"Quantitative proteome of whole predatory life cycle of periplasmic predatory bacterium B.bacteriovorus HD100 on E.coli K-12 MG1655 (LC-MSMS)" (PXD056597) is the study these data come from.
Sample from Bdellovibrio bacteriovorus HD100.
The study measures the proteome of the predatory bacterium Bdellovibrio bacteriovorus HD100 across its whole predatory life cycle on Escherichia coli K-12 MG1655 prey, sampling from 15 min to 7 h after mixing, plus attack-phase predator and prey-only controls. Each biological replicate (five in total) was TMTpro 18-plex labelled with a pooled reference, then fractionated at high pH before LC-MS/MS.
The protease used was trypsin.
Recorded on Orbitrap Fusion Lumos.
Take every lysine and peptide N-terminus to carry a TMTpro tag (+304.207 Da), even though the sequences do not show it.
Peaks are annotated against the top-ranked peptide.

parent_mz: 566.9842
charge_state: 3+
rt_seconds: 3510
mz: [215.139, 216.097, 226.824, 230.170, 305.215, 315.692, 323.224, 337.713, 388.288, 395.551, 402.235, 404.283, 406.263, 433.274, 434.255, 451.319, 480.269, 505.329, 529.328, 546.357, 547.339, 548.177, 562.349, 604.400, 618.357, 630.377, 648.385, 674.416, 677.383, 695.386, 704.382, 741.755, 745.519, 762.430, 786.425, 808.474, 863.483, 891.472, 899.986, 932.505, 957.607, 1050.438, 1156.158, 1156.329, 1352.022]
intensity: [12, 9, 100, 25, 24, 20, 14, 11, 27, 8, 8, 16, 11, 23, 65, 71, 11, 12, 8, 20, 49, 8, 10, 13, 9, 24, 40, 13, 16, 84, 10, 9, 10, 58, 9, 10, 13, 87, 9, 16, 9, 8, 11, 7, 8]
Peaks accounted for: y1 +K 451.32; y3 +ED 695.39; y4 +I 808.47; b1 +E 434.26; b2 +I 547.34; b3 +T 648.39; b4 +N 762.43; b5 +E 891.47; y3-H2O 677.38; b2-H2O 529.33; b3-H2O 630.38; a1 406.26; internal-IT 215.14; internal-TN 216.10; whole tag 305.22
Best match: EITNEIEDK
Confidence: 0.99
Modified residues: only the fixed ones
Chemical formula: C61[13C]14H125N13[15N]4O26
Theoretical neutral mass: 1697.9333 Da
Precursor mass error: -1.5 ppm
Share of listed intensity explained: 55%
Bond coverage: 7 of 8
Source protein: Prepilin-type N-terminal cleavage/methylation domain-containing protein (Bd2724, Q6MJP6)
Organism: Bdellovibrio bacteriovorus
Neutral mass: 1697.931 Da